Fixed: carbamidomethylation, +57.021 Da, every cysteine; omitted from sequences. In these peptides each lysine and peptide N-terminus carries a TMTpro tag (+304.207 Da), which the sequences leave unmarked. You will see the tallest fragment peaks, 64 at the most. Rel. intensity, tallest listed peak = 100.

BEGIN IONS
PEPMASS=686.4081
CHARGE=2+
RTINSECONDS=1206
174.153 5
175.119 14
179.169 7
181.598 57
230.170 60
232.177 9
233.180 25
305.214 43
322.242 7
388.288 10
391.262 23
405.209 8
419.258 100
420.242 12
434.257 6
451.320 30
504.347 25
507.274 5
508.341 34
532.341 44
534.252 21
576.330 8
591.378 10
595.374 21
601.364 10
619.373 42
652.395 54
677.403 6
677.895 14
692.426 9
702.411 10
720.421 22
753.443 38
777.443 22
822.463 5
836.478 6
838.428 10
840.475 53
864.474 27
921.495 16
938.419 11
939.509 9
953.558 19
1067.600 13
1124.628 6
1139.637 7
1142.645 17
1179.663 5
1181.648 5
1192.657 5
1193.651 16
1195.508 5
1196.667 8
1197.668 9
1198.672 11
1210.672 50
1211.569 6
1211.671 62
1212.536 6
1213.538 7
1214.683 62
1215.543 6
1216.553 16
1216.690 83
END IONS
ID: NLSTGSGK
Chance of being right: 99%
Lower-ranked matches: nothing close
Elemental formula: C46[13C]14H104N12[15N]4O19
Monoisotopic mass: 1370.8015 Da
Intensity explained: 50%
Bond coverage: 7 of 7
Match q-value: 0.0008
Observed mass: 1370.802 Da
Peak labels: 451.320 (y1 +K) | 508.341 (y2 +G) | 595.374 (y3 +S) | 652.395 (y4 +G) | 753.443 (y5 +T) | 840.475 (y6 +S) | 953.558 (y7 +L) | 419.258 (b1 +N) | 532.341 (b2 +L) | 619.373 (b3 +S) | 720.421 (b4 +T) | 777.443 (b5 +G) | 864.474 (b6 +S) | 921.495 (b7 +G) | 822.463 (y6-H2O) | 601.364 (b3-H2O) | 702.411 (b4-H2O) | 391.262 (a1) | 504.347 (a2) | 591.378 (a3) | 692.426 (a4) | 836.478 (a6) | 677.403 (parent-H2O²⁺) | 677.895 (parent-NH3²⁺) | 305.214 (cleaved tag)

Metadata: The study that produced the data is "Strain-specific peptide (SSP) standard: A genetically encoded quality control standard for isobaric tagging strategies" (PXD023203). The sample derives from Mus musculus. Conditions of this sample: material: liver; mixed channels: liver from 8 mouse strains (129S1/SvImJ, A/J, C57BL/6J, CAST/EiJ, NOD/ShiLtJ, NZO/HlLtJ, PWK/PhJ, WSB/EiJ). The digestion used trypsin. The fragmentation method was HCD, and the measurements were made on Orbitrap Eclipse.